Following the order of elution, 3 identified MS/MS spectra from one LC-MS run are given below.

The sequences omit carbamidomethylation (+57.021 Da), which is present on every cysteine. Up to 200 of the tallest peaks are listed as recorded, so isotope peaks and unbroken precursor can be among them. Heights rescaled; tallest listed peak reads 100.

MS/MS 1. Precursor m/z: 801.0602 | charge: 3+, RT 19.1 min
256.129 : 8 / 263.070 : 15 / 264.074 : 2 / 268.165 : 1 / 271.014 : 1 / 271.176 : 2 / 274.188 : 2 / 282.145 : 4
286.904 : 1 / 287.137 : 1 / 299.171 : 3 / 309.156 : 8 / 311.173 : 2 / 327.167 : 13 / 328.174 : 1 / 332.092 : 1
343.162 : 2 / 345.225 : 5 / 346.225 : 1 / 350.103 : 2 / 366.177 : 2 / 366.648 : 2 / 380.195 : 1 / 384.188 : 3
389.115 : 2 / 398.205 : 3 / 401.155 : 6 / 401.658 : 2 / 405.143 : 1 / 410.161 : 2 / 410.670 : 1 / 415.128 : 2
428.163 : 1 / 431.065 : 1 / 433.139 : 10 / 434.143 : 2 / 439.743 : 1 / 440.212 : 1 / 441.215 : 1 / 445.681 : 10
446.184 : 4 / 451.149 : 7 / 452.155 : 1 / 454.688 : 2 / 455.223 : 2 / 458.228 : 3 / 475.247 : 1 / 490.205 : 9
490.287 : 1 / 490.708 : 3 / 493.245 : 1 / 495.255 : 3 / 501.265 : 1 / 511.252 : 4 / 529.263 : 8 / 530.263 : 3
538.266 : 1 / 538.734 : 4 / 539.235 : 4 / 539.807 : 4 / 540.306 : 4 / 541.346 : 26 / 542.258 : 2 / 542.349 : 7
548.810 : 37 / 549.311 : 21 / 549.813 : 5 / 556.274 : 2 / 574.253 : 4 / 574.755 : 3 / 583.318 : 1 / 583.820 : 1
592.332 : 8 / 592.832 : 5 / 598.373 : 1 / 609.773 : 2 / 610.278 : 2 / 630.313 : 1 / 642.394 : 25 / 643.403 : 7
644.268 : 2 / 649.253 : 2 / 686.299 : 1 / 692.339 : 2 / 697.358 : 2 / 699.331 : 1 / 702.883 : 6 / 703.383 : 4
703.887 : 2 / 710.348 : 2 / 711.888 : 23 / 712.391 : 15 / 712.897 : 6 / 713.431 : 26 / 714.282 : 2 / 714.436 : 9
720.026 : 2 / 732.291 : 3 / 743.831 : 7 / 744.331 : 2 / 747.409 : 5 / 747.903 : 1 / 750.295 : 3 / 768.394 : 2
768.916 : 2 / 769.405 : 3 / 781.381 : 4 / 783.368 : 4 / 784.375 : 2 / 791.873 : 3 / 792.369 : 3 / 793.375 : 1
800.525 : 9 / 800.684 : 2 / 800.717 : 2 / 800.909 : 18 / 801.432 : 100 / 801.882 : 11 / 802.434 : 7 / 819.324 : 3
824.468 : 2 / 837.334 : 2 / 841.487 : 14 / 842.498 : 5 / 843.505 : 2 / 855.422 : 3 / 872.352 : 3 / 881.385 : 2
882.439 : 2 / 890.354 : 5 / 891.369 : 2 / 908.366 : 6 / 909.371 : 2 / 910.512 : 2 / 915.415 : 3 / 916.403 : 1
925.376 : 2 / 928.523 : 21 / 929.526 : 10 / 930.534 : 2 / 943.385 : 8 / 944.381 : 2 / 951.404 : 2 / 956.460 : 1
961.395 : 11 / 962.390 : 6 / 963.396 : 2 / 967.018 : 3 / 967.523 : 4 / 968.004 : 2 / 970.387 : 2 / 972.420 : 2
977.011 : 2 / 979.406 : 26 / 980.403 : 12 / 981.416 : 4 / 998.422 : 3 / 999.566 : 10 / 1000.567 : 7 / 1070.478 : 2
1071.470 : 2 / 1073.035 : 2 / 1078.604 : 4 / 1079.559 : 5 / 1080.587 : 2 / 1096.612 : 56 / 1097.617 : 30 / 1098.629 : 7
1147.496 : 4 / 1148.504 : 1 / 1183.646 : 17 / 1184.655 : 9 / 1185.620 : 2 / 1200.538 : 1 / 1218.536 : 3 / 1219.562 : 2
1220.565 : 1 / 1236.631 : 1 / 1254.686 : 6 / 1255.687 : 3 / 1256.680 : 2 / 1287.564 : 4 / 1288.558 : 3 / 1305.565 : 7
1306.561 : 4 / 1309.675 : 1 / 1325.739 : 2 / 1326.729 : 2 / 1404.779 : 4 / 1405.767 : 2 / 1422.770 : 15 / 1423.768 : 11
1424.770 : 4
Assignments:
mz,ion
256.129,int. ASP
263.070,b2
264.074,b2 13C
268.165,int. PVA
271.176,y5^2
274.188,y2
287.137,int. ASQ
311.173,int. AAPA
327.167,int. SAAP
332.092,b3-18
343.162,int. SPAS
345.225,y3
346.225,y3 13C
350.103,b3
384.188,int. PASQ
398.205,int. QATP
433.139,b4-18
434.143,b4-18 13C
451.149,b4
452.155,b4 13C
455.223,int. PASQA
458.228,int. PTTSA
495.255,int. PAASPA
529.263,int. PTTSAA
530.263,int. PTTSAA 13C
539.807,y11-18^2
540.306,y11-18^2 13C
541.346,y5
542.349,y5 13C
548.810,y11^2
549.311,y11^2 13C
549.813,y11^2 13C2
556.274,int. PASQAT
583.318,y12-18^2
583.820,y12-17^2
592.332,y12^2
592.832,y12^2 13C
642.394,y6
643.403,y6 13C
649.253,b6
686.299,b7-64
702.883,y15-18^2
703.383,y15-18^2 13C
703.887,y15-18^2 13C2
711.888,y15^2
712.391,y15^2 13C
712.897,y15^2 13C2
713.431,y7
714.436,y7 13C
732.291,b7-18
747.409,y16^2
750.295,b7
819.324,b8-18
824.468,y8-17
837.334,b8
841.487,y8
890.354,b9-18
908.366,b9
909.371,b9 13C
910.512,y9-18
928.523,y9
929.526,y9 13C
930.534,y9 13C2
961.395,b10-18
962.390,b10-18 13C
963.396,b10-18 13C2
967.018,y21-18^2
967.523,y21-18^2 13C
979.406,b10
980.403,b10 13C
999.566,y10
1000.567,y10 13C
1078.604,y11-18
1096.612,y11
1097.617,y11 13C
1098.629,y11 13C2
1147.496,b12
1148.504,b12 13C
1183.646,y12
1184.655,y12 13C
1218.536,b13
1254.686,y13
1255.687,y13 13C
1256.680,y13 13C2
1287.564,b14-18
1288.558,b14-18 13C
1305.565,b14
1306.561,b14 13C
1422.770,y15
1423.768,y15 13C
1424.770,y15 13C2
Peptide: M(+15.99)DSTPTTSAAPAASPASQATPVAVR (99%)
Bonds covered: 19 of 24
Observed mass: 2400.159 Da
Residues the ladder does not order: M1-D2, P5-T6, P11-A12, P21-V22, V24-R25

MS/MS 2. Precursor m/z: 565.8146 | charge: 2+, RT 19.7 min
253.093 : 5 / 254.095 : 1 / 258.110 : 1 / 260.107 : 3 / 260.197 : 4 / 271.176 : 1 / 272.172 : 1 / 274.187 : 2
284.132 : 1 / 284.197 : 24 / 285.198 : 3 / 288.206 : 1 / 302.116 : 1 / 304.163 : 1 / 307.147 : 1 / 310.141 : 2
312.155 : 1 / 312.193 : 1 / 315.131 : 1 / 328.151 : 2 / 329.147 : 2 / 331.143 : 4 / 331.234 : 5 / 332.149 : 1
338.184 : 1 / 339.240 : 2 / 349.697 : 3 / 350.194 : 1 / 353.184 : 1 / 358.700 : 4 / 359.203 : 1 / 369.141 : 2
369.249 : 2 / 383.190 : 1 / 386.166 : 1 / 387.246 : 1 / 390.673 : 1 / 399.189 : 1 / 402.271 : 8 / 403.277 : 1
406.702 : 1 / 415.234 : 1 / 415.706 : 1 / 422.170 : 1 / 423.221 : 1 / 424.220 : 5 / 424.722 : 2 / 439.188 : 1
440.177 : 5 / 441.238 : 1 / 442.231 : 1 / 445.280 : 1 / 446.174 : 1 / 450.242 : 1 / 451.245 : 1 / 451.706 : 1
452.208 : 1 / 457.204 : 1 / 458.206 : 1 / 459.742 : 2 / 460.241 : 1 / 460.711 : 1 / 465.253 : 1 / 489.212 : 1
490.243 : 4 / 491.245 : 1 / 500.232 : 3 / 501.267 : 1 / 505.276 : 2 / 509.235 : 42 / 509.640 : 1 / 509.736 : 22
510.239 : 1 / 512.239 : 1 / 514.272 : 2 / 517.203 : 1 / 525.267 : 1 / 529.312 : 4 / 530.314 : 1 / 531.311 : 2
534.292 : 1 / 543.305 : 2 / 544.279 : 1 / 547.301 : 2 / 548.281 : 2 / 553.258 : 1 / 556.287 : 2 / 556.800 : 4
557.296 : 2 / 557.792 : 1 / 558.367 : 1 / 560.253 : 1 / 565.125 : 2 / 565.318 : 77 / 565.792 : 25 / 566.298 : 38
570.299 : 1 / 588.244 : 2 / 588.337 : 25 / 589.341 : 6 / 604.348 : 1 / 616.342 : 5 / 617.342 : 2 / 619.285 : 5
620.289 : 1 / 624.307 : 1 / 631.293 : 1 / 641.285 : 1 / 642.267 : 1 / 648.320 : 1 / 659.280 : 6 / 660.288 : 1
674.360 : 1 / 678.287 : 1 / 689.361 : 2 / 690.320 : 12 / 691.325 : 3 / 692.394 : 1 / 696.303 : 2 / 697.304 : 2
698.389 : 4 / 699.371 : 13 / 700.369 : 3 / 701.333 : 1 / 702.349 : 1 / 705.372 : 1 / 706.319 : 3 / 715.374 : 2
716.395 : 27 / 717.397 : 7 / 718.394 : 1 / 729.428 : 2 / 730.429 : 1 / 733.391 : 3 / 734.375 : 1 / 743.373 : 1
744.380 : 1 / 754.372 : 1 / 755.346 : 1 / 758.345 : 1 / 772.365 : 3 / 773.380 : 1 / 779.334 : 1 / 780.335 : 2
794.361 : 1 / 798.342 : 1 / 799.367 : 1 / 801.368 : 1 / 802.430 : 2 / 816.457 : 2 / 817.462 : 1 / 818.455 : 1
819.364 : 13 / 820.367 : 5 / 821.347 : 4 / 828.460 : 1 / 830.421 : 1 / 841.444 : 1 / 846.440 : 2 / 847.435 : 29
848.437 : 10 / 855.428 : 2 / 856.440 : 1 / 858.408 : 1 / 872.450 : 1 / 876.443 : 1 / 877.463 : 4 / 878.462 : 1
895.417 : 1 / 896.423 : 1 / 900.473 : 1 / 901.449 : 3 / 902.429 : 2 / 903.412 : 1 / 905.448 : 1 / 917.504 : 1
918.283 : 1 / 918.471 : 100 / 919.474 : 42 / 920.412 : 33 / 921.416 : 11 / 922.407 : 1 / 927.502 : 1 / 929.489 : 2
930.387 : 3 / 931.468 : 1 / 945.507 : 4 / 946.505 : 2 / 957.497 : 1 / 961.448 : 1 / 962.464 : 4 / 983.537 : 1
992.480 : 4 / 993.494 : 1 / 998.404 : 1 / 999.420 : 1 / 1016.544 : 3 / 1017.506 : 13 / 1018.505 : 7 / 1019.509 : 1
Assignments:
mz,ion
258.110,int. GEA
260.107,int. MQ
260.197,y2
284.197,b3
285.198,b3 13C
315.131,int. QGE
329.147,int. GEAA
331.143,int. AMQ
331.234,y3
332.149,int. AMQ 13C
349.697,y7-18^2
358.700,y7^2
359.203,y7^2 13C
386.166,int. QGEA
402.271,y4
403.277,y4 13C
415.234,b4
415.706,y8-17^2
424.220,y8^2
424.722,y8^2 13C
446.174,int. MQGE
459.742,y9^2
460.241,y9^2 13C
531.311,y5
588.337,y6
589.341,y6 13C
698.389,y7-18
699.371,y7-17
700.369,y7-17 13C
716.395,y7
717.397,y7 13C
718.394,y7 13C2
847.435,y8
848.437,y8 13C
901.449,y9-17
918.471,y9
919.474,y9 13C
Peptide: LVAMQGEAALK (99%)
Bonds covered: 8 of 10
Taxon: Myxococcus xanthus
Observed mass: 1129.615 Da
Residues the ladder does not order: L1-V2, L10-K11
Probably co-isolated: IAESLSPSGLR, 2+, precursor 565.32. Ions: y5 529.312, y6 616.342, y7 729.428, y8 816.457, y9 945.507, y10 1016.544

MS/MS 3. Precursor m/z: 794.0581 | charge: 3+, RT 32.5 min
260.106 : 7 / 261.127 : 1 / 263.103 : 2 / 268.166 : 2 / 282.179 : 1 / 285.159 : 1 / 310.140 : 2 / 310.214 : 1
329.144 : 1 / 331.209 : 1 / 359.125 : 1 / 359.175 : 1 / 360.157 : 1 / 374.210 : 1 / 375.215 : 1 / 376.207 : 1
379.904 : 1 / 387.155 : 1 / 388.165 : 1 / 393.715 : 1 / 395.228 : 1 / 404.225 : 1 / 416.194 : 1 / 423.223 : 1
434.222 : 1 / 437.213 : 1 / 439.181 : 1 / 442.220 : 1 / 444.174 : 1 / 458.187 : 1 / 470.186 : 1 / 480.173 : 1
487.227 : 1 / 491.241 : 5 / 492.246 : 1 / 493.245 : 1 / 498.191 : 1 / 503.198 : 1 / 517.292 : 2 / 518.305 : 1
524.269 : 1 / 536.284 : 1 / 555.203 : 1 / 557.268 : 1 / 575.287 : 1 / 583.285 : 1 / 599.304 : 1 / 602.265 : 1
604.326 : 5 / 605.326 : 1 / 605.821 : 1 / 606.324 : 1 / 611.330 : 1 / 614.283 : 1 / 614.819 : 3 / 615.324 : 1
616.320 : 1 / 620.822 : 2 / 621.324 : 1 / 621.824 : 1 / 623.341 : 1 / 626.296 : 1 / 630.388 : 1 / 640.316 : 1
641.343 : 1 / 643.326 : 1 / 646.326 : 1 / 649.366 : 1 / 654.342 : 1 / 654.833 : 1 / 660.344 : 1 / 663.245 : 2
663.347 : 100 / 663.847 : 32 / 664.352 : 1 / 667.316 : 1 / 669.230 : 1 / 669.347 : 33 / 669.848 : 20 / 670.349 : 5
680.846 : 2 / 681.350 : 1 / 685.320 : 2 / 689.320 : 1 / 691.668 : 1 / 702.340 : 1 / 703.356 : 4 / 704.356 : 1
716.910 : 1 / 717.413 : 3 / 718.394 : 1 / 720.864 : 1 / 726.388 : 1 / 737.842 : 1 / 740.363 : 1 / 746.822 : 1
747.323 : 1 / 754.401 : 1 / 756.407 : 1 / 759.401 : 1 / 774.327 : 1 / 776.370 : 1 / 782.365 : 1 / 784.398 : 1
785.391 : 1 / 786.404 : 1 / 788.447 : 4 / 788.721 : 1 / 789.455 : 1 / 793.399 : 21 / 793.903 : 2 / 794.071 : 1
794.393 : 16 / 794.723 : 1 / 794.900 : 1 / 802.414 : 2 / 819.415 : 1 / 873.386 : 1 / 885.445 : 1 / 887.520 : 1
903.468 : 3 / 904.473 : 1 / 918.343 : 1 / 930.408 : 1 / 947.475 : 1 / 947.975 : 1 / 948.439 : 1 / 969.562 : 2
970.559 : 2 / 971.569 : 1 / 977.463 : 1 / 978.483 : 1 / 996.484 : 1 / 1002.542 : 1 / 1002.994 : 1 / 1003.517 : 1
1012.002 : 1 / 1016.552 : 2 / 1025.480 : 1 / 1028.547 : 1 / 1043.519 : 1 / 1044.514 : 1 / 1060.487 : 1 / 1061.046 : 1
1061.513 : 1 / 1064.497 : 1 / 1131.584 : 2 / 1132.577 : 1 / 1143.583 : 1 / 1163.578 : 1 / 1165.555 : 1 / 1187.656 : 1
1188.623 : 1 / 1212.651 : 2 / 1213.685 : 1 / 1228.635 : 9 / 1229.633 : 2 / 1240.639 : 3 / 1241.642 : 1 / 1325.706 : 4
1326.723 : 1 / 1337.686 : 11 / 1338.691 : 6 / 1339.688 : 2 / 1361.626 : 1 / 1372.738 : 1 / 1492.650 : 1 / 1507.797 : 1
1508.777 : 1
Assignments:
mz,ion
260.106,b2
268.166,int. GIP
310.140,int. PPD
329.144,int. DGVG
359.175,b3
387.155,int. DDGV
388.165,int. CVQ
393.715,y6^2
423.223,int. IPPD
437.213,y3
439.181,int. PPDE
458.187,int. VQDD
536.284,y4
602.265,b5
620.822,y10^2
621.324,y10^2 13C
621.824,y10^2 13C2
649.366,y5
660.344,y11-18^2
669.347,y11^2
669.848,y11^2 13C
670.349,y11^2 13C2
754.401,y13^2
873.386,b8
930.408,b9
947.475,y17^2
947.975,y17^2 13C
1002.994,y18-17^2
1025.480,b10-18
1028.547,y8
1061.046,y19^2
1143.583,y9
1240.639,y10
1241.642,y10 13C
1337.686,y11
1338.691,y11 13C
1339.688,y11 13C2
1507.797,y13
Peptide: VCVQDDGVGIPPDELHLVFDR (90%)
Bonds covered: 14 of 20
Taxon: Myxococcus xanthus
Observed mass: 2379.152 Da
Residues the ladder does not order: V1-C2, D6-V8, E14-L15, F19-R21
Probably co-isolated: FDPPDLTVGEWGVR, 2+, precursor 794.39. Ions: b2 263.103, y3 331.209, b3 360.157, y4 517.292, b6 685.320, y6 703.356, y8 903.468, y9 1016.552, y10 1131.584, y11 1228.635

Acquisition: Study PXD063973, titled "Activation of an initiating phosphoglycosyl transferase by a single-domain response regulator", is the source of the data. Organism of origin: Myxococcus xanthus DK 1622. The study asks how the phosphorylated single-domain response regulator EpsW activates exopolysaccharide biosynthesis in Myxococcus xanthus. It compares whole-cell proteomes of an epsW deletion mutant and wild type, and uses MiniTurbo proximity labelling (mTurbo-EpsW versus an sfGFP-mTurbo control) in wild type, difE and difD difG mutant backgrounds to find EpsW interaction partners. The sample: strain: DK1622 background; material: cells. The protease here was trypsin. MS/MS on Orbitrap Exploris 480, fragmentation by HCD.